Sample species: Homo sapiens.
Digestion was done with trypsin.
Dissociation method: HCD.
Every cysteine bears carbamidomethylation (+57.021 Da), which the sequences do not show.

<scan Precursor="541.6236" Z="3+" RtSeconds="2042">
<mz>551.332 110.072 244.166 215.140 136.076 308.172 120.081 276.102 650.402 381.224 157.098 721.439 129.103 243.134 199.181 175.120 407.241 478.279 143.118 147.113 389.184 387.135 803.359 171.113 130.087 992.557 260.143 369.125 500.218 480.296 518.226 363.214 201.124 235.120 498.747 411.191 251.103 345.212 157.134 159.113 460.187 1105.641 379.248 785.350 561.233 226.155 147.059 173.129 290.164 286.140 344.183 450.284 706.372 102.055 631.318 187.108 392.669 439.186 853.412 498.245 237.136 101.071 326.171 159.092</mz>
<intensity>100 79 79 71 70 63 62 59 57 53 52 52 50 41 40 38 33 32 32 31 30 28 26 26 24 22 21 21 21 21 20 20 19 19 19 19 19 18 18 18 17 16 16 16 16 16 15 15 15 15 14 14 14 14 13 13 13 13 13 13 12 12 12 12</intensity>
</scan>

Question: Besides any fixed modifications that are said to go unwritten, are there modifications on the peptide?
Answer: Reportable modification: yes; carbamylation on the N-terminus.

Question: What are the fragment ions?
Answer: 102.055 is imm E; 110.072 is imm H; 129.103 is a1; 130.087 is y1-NH3; 143.118 is internal LG-CO; 147.113 is y1; 157.098 is b1; 171.113 is internal LG; 226.155 is y2-H2O; 235.120 is internal HP; 237.136 is internal VH; 244.166 is y2; 286.140 is b2; 308.172 is internal AVH; 363.214 is y3-H2O; 381.224 is y3; 407.241 is internal VAVH; 480.296 is y4; 500.218 is b4-H2O; 518.226 is b4; 551.332 is y5; 631.318 is b5; 650.402 is y6; 721.439 is y7; 785.350 is b7-H2O; 803.359 is b7; 992.557 is y10; 1105.641 is y11

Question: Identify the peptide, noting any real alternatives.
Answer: (carb)-IETMLGDVAVAVHPK 0.99

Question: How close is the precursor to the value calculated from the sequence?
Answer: Calculation gives m/z 541.6239, hence an error of -0.5 ppm.